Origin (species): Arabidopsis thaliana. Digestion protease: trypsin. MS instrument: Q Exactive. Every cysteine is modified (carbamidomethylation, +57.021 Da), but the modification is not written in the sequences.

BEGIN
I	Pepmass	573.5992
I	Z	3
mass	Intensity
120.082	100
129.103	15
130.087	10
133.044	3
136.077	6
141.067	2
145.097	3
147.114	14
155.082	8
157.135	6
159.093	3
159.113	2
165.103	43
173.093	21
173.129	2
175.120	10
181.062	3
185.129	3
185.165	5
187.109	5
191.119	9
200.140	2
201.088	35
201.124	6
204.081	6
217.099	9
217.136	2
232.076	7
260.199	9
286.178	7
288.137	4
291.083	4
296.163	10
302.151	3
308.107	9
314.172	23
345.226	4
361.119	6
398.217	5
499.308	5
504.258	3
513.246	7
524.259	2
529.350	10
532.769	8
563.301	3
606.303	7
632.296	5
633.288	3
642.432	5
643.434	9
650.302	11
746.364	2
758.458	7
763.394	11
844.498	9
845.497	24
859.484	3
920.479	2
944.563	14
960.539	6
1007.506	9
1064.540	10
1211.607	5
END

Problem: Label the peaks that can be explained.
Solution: 120.082 [imm F], 129.103 [y1-H2O], 130.087 [y1-NH3], 133.044 [imm C(cam)], 147.114 [y1], 302.151 [int(FGP)], 308.107 [b2], 361.119 [int(CAE)], 398.217 [y3], 504.258 [y8 2+], 513.246 [y4], 524.259 [y9-NH3 2+], 532.769 [y9 2+], 606.303 [y10 2+], 632.296 [y5-H2O], 650.302 [y5], 746.364 [y6-NH3], 763.394 [y6], 1007.506 [y8], 1064.540 [y9], 1211.607 [y10]

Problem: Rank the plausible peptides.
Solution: FCAEFGPFLHDNHK
Confidence: confident, 99%

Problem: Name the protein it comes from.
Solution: Glycolipid transfer protein 1 (GLTP1, O22797), residues 176 to 189.

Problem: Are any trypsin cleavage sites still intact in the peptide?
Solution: Zero missed sites.

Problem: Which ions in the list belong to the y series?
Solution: y1, y3, y4, y5, y6, y8, y9 and y10.